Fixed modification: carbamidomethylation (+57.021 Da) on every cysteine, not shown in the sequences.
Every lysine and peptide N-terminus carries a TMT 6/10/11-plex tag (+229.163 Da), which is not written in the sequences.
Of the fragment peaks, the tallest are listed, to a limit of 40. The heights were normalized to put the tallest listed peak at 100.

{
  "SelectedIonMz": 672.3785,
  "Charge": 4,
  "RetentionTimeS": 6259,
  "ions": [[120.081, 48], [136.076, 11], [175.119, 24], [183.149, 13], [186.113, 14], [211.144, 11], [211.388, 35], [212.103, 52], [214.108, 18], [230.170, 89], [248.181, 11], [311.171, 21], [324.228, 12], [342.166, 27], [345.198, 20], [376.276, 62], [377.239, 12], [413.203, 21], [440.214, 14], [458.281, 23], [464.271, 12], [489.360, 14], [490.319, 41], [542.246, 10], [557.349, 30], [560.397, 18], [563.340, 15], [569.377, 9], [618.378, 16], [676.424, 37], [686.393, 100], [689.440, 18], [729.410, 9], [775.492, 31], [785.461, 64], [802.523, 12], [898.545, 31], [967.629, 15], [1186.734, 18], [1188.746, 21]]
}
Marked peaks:
- y1, 376.28
- y2, 490.32
- y3, 618.38
- b1, 345.20
- b2, 458.28
- b3, 557.35
- b4, 686.39
- b5, 785.46
- b6, 898.55
- y4-17, 729.41
- internal-PN, 212.10
- internal-PNV, 311.17
- internal-PNVE, 440.21
- immonium F, 120.08
- cleaved tag, 230.17
Match: DIVEVLFTQPNVELNQQNK (99%)
PTMs: only the fixed ones
Elemental formula: C114[13C]8H198N28[15N]2O37
Monoisotopic mass: 2685.4743 Da
Source protein: Osteoclast-stimulating factor 1 (Ostf1, Q62422)
Position in protein: 120-138
Stretches of unproven order: F7-Q16
Another precursor seems to contribute: FSVLVPLLAR (2+), giving y1 175.12, b2 464.27, b3 563.34, y5 569.38, b4 676.42, b5 775.49, y9 967.63

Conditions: Sample organism: Mus musculus. Experimental condition: material: liver. The digesting enzyme was trypsin. MS/MS acquired on Q Exactive HF.